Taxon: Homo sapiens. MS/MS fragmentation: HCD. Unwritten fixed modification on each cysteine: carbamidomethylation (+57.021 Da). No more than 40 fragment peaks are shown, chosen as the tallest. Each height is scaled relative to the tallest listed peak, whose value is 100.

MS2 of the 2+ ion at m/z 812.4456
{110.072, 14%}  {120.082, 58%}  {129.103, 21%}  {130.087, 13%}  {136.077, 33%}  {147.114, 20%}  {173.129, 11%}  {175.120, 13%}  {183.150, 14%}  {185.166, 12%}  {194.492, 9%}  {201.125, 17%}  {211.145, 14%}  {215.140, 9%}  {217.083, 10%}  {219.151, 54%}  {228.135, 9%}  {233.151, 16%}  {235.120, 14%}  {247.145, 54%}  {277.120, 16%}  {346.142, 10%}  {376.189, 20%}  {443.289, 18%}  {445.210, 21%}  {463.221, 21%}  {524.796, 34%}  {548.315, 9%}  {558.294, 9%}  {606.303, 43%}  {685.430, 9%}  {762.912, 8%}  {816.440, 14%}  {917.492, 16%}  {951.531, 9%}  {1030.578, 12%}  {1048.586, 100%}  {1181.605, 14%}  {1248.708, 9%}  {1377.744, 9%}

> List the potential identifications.
1. VFQ(+0.98)SLPHENKPLTL (very high)

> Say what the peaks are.
immonium H: 110.072
immonium F: 120.082
int(SL-CO): 173.129
int(LP-CO): 183.150
int(SL): 201.125
int(LP): 211.145
y2-H2O+: 215.140
int(Q(+0.98)S): 217.083
a2+: 219.151
y2+: 233.151
int(PH): 235.120
b2+: 247.145
int(FQ(+0.98)): 277.120
b3+: 376.189
y4+: 443.289
b4-H2O+: 445.210
b4+: 463.221
y9++: 524.796
b5-H2O+: 558.294
int(PHENK): 606.303
y6+: 685.430
y13++: 762.912
y8+: 951.531
y9-H2O+: 1030.578
y9+: 1048.586
b10+: 1181.605
y11+: 1248.708
y12+: 1377.744

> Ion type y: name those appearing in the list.
y2, y4, y6, y8, y9, y11, y12 and y13.